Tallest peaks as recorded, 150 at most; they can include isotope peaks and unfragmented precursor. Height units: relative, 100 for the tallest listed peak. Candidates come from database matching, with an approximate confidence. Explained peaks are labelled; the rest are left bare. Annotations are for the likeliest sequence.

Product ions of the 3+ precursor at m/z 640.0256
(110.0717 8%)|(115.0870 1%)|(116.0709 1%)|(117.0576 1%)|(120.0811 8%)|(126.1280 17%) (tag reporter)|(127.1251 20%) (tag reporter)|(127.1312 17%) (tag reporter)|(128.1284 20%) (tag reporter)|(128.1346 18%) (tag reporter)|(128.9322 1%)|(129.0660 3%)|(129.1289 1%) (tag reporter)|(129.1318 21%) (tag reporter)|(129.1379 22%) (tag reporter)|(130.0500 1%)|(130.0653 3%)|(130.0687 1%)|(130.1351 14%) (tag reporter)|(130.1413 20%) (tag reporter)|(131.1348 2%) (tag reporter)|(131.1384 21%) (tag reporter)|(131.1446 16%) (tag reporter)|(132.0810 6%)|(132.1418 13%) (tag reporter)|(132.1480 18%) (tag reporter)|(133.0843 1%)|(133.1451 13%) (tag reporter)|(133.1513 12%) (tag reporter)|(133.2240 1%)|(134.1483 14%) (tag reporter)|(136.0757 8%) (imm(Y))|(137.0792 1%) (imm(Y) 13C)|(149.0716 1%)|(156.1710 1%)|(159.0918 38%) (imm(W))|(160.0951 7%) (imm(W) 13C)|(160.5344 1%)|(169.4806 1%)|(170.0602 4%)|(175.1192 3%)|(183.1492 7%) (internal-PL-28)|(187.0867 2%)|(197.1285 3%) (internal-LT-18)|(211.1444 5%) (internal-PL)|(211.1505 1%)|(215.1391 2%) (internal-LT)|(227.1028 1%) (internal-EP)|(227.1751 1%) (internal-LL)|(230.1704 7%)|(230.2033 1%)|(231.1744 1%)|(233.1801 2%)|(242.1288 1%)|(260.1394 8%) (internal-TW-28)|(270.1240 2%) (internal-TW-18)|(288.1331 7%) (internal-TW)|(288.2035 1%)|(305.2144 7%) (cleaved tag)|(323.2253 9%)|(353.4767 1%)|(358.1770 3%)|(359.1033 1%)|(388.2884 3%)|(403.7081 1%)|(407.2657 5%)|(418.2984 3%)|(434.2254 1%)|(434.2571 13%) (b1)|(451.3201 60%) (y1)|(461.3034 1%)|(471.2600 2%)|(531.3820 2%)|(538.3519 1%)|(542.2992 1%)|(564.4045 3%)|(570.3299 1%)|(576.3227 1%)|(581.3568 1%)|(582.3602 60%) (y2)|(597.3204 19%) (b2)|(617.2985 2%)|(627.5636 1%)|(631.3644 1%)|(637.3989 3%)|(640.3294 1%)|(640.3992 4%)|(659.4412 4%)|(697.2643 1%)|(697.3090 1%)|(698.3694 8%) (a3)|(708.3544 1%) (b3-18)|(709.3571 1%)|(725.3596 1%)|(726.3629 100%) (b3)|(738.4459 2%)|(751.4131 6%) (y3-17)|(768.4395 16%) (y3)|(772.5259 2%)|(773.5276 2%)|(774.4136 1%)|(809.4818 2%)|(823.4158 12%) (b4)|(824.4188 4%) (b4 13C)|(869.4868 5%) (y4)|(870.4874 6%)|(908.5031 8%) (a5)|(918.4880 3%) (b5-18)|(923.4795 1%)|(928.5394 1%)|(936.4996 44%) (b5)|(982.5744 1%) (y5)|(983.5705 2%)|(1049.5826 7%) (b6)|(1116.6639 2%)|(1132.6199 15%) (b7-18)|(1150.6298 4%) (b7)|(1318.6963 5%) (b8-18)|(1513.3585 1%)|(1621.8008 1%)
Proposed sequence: [+304.2071]-EYEPLLTWMK[+304.2071] (near certain, 99%)
Modified residues: a TMTpro tag on the N-terminus and a TMTpro tag on K10
Chemical formula: C78[13C]14H142N14[15N]4O23S
Precursor error: -0.9 ppm
Intensity explained: 84%
Bond coverage: 9 of 9
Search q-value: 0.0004
Species: Python bivittatus
Precursor neutral mass: 1917.055 Da
Order not shown by the fragments: none

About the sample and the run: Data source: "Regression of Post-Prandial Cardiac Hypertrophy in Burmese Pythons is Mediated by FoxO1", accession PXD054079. Sample source (organism): Python bivittatus. Recorded for this sample: material: heart ventricle tissue; mixed: pooled feeding timepoints (TMT multiplex). Enzyme: trypsin. Instrument for these spectra: Q Exactive HF-X. Fragment m/z values are singly charged equivalents where a charge could be assigned, and as recorded otherwise.